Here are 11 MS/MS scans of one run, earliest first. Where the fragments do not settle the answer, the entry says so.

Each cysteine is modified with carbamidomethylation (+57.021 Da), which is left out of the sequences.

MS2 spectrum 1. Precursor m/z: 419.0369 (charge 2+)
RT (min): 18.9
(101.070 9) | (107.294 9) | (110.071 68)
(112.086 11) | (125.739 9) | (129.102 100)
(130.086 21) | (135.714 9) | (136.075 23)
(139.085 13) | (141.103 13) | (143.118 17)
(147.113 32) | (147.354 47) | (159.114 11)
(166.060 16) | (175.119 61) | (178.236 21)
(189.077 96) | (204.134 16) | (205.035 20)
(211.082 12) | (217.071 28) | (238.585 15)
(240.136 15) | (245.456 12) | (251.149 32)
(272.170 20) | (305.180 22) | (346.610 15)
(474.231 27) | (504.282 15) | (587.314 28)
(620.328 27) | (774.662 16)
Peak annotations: nothing assigned
Putative peptide: not identified
Observed mass: 836.059 Da

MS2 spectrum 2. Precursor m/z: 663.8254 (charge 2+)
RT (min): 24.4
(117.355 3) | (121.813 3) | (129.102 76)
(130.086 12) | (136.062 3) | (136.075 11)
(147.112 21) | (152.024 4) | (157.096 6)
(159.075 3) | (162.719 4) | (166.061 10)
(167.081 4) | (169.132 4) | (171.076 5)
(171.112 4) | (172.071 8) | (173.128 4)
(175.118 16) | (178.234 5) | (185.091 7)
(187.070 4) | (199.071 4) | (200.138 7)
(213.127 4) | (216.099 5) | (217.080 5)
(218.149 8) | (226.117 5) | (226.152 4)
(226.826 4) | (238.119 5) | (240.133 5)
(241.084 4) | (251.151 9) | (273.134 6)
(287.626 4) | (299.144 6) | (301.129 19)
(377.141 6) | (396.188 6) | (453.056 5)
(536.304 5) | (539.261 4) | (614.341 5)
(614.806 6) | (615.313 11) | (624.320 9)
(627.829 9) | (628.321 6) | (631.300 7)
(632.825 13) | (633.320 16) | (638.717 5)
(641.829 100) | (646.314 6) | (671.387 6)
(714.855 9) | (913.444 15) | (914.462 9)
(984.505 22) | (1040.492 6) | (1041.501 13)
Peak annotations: nothing assigned
Putative peptide: no reliable match
Observed mass: 1325.636 Da

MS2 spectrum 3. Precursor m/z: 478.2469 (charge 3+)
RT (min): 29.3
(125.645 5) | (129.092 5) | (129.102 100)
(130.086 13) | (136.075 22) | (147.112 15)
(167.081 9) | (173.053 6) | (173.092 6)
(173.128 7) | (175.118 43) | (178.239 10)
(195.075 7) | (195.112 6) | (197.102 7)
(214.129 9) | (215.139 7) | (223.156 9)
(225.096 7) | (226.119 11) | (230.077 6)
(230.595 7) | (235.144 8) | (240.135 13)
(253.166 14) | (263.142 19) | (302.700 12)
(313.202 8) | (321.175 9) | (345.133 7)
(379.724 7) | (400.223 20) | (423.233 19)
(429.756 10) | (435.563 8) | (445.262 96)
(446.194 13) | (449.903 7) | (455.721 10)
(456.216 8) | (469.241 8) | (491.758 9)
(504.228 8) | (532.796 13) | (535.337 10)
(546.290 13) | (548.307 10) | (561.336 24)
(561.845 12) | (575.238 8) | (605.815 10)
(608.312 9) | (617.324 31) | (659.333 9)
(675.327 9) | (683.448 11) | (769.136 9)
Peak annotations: nothing assigned
Putative peptide: unassigned
Observed mass: 1431.719 Da

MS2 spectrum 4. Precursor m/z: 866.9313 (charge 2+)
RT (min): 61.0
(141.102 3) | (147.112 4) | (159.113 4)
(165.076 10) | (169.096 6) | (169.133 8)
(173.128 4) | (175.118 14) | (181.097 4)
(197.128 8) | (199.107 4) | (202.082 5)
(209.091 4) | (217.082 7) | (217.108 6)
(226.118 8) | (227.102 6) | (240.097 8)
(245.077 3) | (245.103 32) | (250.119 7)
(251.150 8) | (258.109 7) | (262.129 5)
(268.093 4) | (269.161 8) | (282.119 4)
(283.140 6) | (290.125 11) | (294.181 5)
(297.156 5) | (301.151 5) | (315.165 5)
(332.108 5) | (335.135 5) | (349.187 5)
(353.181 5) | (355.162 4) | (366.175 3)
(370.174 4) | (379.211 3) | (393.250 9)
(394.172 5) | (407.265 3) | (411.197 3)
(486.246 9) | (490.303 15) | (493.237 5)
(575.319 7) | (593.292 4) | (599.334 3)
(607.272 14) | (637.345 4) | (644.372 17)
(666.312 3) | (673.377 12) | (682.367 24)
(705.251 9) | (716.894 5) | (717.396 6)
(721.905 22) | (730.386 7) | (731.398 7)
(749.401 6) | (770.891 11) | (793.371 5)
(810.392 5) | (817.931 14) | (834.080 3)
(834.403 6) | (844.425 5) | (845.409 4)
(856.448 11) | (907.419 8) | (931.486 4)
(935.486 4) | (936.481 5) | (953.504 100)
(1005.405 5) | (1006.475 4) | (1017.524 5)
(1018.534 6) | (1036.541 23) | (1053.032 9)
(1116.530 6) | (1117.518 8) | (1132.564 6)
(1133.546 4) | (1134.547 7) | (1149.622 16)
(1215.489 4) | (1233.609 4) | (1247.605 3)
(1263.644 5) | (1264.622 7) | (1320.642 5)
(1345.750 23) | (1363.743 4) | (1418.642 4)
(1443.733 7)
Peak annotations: nothing assigned
Putative peptide: unidentified
Observed mass: 1731.848 Da

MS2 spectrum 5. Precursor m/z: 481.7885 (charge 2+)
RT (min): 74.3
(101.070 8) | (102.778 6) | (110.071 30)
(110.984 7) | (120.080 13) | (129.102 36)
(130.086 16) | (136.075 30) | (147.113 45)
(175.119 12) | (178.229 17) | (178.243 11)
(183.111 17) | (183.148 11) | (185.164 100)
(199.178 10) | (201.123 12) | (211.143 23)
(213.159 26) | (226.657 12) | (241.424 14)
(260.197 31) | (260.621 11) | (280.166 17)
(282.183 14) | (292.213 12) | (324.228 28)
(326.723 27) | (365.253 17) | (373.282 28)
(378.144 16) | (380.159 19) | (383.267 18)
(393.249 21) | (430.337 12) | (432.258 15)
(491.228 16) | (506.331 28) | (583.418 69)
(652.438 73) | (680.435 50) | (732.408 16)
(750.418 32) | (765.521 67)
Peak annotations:
| m/z | ion |
|---|---|
| 147.113 | y1 +K |
| 260.197 | y2 +I |
| 373.282 | y3 +I |
| 583.418 | y5 +PL |
| 292.213 | y5++ |
| 750.418 | y6 +S(+79.97) |
| 432.258 | y7++ +L |
| 213.159 | b2 +VL |
| 380.159 | b3 +S(+79.97) |
| 129.102 | y1-H2O |
| 130.086 | y1-NH3 |
| 652.438 | y6-H3PO4 |
| 732.408 | y6-H2O |
| 326.723 | y6-H3PO4++ |
| 765.521 | y7-H3PO4 |
| 383.267 | y7-H3PO4++ |
| 282.183 | b3-H3PO4 |
| 185.164 | a2 |
| 183.148 | internal PL-CO |
| 211.143 | internal PL |
| 324.228 | internal PLI |
| 378.144 | internal LS(+79.97)P |
| 491.228 | internal LS(+79.97)PL |
Putative peptide: VLS(+79.97)PLIIK (prob. 95%)
Monoisotopic mass: 961.5613 Da
Observed mass: 961.562 Da

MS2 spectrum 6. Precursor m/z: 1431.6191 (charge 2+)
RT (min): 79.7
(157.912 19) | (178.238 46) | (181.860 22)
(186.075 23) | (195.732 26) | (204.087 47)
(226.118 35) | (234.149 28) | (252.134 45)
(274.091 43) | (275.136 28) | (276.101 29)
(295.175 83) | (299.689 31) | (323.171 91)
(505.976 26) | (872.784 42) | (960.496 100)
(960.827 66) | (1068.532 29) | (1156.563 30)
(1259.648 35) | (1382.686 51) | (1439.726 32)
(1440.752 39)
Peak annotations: nothing assigned
Putative peptide: no reliable match
Observed mass: 2861.224 Da

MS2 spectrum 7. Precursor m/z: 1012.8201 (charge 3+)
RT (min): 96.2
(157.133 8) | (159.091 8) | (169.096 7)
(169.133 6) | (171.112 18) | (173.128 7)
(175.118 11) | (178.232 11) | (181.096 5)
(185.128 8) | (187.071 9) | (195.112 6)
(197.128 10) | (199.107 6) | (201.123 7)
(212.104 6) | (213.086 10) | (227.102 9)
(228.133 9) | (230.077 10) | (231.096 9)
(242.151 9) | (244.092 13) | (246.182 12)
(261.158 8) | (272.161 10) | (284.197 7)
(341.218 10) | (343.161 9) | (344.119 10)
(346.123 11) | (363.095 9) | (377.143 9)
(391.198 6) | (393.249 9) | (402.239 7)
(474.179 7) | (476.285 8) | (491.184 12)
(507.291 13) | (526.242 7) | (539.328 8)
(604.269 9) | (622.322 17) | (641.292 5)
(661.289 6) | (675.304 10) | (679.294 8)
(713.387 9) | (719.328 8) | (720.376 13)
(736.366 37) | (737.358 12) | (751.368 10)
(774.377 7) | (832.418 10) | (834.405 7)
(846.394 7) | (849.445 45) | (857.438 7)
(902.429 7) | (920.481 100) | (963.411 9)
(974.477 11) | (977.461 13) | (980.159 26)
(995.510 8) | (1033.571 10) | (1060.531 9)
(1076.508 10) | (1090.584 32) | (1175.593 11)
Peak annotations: nothing assigned
Putative peptide: unassigned
Observed mass: 3035.438 Da
Part of the spectrum fits: GILGYTEDQVVSCDFNSNSHSSTFDAGAGIALNDNFVK (4+, m/z 1013.22): b2 171.112, y2 246.182, b3 284.197, b4 341.218, y3 393.249, y4 507.291, y5 622.322, y6 736.366, y7 849.445, y8 920.481, b9 977.461, y9 1033.571, y10 1090.584, b11 1175.593

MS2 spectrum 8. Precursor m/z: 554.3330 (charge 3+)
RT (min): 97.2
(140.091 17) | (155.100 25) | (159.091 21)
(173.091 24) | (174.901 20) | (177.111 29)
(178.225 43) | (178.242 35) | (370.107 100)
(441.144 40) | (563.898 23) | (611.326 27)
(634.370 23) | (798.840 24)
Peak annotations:
| m/z | ion |
|---|---|
| 634.370 | y11++ |
Putative peptide: KPPAPPPKILSEKMK (prob. 50%)
Observed mass: 1659.977 Da

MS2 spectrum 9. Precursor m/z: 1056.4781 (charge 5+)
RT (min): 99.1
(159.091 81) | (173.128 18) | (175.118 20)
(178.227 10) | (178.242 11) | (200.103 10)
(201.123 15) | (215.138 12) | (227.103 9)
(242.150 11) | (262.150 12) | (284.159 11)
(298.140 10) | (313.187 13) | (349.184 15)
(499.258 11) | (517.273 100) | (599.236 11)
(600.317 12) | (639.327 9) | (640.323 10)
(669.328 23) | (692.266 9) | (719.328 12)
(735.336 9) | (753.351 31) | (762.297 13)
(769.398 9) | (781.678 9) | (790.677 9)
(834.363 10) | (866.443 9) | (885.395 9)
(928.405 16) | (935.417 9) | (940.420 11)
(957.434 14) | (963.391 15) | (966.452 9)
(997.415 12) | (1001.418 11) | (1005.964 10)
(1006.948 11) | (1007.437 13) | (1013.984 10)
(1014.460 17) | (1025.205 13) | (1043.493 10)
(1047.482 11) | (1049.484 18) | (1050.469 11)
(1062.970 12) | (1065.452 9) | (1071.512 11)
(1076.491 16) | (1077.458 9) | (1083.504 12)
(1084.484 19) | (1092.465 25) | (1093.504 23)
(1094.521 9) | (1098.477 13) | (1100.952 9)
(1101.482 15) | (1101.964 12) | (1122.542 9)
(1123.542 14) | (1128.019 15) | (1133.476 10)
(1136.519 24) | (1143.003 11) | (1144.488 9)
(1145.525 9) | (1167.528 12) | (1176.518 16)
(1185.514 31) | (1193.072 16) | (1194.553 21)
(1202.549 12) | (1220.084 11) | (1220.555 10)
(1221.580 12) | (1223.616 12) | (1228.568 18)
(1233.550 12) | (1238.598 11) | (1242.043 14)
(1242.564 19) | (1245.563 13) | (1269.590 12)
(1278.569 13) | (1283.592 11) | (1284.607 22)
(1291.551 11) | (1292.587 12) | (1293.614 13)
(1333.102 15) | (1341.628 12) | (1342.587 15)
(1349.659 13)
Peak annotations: nothing assigned
Putative peptide: no reliable match
Observed mass: 5277.354 Da

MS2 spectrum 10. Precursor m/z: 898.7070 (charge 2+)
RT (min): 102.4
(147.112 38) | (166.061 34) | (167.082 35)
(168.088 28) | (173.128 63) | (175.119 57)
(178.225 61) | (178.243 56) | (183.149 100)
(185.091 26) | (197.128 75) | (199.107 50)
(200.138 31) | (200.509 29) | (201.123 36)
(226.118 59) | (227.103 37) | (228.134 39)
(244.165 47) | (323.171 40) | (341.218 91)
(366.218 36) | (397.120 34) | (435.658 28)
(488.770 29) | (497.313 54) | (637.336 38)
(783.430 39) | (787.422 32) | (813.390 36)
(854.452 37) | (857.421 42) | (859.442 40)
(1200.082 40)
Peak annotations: nothing assigned
Putative peptide: none found
Observed mass: 1795.399 Da

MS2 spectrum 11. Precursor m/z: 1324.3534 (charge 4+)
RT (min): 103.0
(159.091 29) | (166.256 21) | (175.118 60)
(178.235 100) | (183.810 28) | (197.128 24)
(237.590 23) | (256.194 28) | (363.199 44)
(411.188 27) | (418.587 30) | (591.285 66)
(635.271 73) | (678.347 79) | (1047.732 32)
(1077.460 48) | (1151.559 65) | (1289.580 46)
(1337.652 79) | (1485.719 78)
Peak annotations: nothing assigned
Putative peptide: unidentified
Observed mass: 5293.384 Da

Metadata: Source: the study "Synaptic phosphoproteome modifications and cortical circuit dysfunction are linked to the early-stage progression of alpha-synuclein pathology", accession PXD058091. Species sampled: Mus musculus. Cortex homogenized in ammonium bicarbonate with inhibitors, acetone precipitated, reduced/alkylated (iodoethanol), barocycler trypsin digestion, C18 desalting, PolyMAC phosphopeptide enrichment; nanoLC C18 160-min gradient, Orbitrap Fusion Lumos DDA HCD. Recorded for this sample: strain: C57; material: sensorimotor cortex homogenate; treatment: alpha-synuclein preformed fibrils; time: 3 months post-injection; extract: phosphopeptide enrichment (PolyMAC). Protein digestion was performed with trypsin. MS2 spectra: HCD, acquired on Orbitrap Fusion Lumos.